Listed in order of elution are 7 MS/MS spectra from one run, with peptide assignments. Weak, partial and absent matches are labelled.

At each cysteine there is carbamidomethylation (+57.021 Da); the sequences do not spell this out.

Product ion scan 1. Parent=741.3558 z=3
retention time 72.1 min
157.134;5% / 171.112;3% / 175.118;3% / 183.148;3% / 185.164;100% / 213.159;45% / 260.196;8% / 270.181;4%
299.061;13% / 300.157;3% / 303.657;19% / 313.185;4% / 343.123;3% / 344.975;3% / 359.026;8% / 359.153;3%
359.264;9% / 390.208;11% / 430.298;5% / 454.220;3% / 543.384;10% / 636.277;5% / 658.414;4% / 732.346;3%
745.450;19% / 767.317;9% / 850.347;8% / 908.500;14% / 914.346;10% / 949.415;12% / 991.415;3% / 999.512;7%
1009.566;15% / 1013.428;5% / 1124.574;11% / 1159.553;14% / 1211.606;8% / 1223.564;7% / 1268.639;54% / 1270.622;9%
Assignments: 175.118 = y1 +R, 390.208 = y4 +SGA, 636.277 = y6 +MD, 767.317 = y7 +M, 914.346 = y8 +M(ox), 1013.428 = y9 +V, 1223.564 = y11 +PI, 213.159 = b2 +LV, 999.512 = b9, 1159.553 = y11-CH4SO, 185.164 = a2, 359.153 = internal-ETQ
Peptide: LVETQDAKNPIVM(ox)MMDSGAR
Conf.: probable, 90%
Modified residues: oxidation on M13
Molecular formula: C91H156N26O32S3
Mass error: -3.8 ppm
Apparently also in the isolation window: LVGSDTYSDLAVIK/2 at m/z 740.90, with 260.196 = y2, 270.181 = b3, 359.264 = y3, 543.384 = y5, 658.414 = y6, 745.450 = y7, 1268.639 = y12

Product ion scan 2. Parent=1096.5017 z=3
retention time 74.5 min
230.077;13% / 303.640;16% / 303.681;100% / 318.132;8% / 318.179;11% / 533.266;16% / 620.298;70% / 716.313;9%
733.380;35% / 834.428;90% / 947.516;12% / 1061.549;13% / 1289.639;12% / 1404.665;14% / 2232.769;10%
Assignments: 318.179 = y3 +NGK, 533.266 = y5 +NT, 620.298 = y6 +S, 733.380 = y7 +L, 834.428 = y8 +T, 947.516 = y9 +I, 1061.549 = y10 +N, 1289.639 = y13 +GGN, 1404.665 = y14 +D, 230.077 = b2 +ND
Peptide: NDANSTTQSQTSITTDFADGGNNITLSNTNGK
Conf.: probable, 90%
Modified residues: none
Molecular formula: C131H211N41O58
Mass error: +0.3 ppm

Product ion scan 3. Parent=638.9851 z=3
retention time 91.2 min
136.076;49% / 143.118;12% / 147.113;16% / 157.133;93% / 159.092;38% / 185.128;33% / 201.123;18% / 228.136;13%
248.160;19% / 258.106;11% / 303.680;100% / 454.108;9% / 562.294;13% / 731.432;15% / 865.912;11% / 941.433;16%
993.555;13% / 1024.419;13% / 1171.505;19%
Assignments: 147.113 = y1 +K, 248.160 = y2 +T, 562.294 = y4 +WQ, 1171.505 = y9, 865.912 = y14++, 185.128 = b2 +AI, 157.133 = a2, 228.136 = internal-LN, 159.092 = imm(W)
Peptide: AILNGFKFDESMWQTK
Conf.: probable, 90%
Modified residues: none
Molecular formula: C88H131N21O25S
Mass error: -0.6 ppm

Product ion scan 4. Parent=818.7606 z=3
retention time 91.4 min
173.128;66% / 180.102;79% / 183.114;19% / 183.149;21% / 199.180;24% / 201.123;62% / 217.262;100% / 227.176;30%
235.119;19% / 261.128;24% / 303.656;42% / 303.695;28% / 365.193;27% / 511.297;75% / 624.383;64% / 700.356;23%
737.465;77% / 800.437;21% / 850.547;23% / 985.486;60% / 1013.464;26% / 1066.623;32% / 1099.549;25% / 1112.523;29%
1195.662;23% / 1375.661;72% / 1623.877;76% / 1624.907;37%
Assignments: 511.297 = y4, 624.383 = y5 +I, 737.465 = y6 +L, 850.547 = y7 +L, 1066.623 = y9 +TD, 1195.662 = y10 +E, 201.123 = b2 +VT, 1112.523 = b10, 183.114 = b2-H2O, 173.128 = a2, 365.193 = internal-INH
Peptide: VTTNYDHPLAFETDLLINHLK
Conf.: probable, 90%
Modified residues: none
Molecular formula: C112H172N28O34
Mass error: +0.4 ppm

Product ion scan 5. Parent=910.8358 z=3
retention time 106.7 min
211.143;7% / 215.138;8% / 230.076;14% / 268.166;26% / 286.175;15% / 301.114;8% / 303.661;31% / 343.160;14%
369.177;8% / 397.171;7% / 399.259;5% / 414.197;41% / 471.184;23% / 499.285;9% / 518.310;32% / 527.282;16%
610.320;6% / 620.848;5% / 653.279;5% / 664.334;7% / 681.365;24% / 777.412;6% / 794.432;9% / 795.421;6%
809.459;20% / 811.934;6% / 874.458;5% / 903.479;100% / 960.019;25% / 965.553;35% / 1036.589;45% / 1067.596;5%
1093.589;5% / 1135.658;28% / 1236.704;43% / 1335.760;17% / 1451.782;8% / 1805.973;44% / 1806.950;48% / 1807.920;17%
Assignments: 518.310 = y4, 681.365 = y5 +Y, 809.459 = y6 +K, 965.553 = y8 +GV, 1036.589 = y9 +A, 1135.658 = y10 +V, 1236.704 = y11 +T, 1335.760 = y12 +V, 903.479 = y17++, 960.019 = y18++ +I, 414.197 = b4, 527.282 = b5 +I, 664.334 = y5-NH3, 1093.589 = y21-H2O++, 397.171 = b4-NH3, 794.432 = b8-H2O, 795.421 = b8-NH3, 499.285 = a5, 211.143 = internal-IP, 215.138 = internal-TL, 230.076 = internal-ND, 268.166 = internal-IAT-H2O, 286.175 = internal-IAT, 301.114 = internal-AND, 343.160 = internal-NDI, 399.259 = internal-IATL, 471.184 = internal-PSGND
Peptide: LANDIATLIPSGNDVTVAGVKYPVFR
Conf.: probable, 90%
Modified residues: none
Molecular formula: C124H200N32O37
Mass error: +3.8 ppm

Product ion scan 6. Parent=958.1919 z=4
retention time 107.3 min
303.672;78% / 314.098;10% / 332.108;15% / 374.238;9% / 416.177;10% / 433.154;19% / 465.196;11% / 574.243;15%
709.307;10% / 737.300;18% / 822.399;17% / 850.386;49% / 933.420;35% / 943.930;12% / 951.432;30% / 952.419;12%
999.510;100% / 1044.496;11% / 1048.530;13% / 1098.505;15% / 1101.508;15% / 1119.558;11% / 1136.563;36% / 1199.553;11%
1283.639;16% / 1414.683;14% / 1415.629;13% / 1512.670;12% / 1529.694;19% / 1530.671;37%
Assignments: 374.238 = y3 +INK, 999.510 = y8, 1136.563 = y9 +H, 1283.639 = y10 +F, 1414.683 = y11 +M, 1529.694 = y12 +D, 943.930 = y15++ +DEI, 574.243 = b6, 737.300 = b7 +Y, 850.386 = b8 +I, 951.432 = b9 +T, 1098.505 = b10 +F, 1199.553 = b11 +T, 1415.629 = b13 +DT, 1530.671 = b14 +D, 1119.558 = y9-NH3, 933.420 = b9-H2O, 709.307 = a7, 822.399 = a8, 314.098 = internal-DTD-H2O, 332.108 = internal-DTD, 416.177 = internal-DVNS, 433.154 = internal-TDTD, 465.196 = internal-TFTD
Peptide: GKSEGDYITFTDTDVNSLDEIDMFHPTYTYINK
Conf.: probable, 90%
Modified residues: none
Molecular formula: C170H249N39O60S
Mass error: +0.8 ppm

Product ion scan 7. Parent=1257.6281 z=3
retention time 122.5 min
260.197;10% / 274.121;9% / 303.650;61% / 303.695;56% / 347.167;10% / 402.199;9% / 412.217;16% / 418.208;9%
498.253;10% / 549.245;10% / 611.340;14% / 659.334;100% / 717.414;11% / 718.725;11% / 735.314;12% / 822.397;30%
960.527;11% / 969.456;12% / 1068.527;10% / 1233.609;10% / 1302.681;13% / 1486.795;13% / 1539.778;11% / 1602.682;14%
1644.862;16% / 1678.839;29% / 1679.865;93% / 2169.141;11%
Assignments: 260.197 = y2 +IK, 717.414 = y7, 960.527 = y9 +KD, 1302.681 = y12 +NLD, 1486.795 = y14 +AL, 1644.862 = y16 +SA, 2169.141 = y21, 402.199 = b4, 1602.682 = b15
Peptide: GDKTEYSFDSGSTNLPSQVLSAALNLDKDGVSDVIK
Conf.: uncertain, 60%

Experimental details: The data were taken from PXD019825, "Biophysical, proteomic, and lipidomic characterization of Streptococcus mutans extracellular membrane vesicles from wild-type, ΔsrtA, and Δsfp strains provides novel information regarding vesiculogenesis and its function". Taxonomy: Streptococcus mutans serotype C. Experimental condition: material: cytoplasmic membrane; medium: Terleckyj defined medium; genotype: wild type. The sample was digested using trypsin. MS used: Q Exactive HF.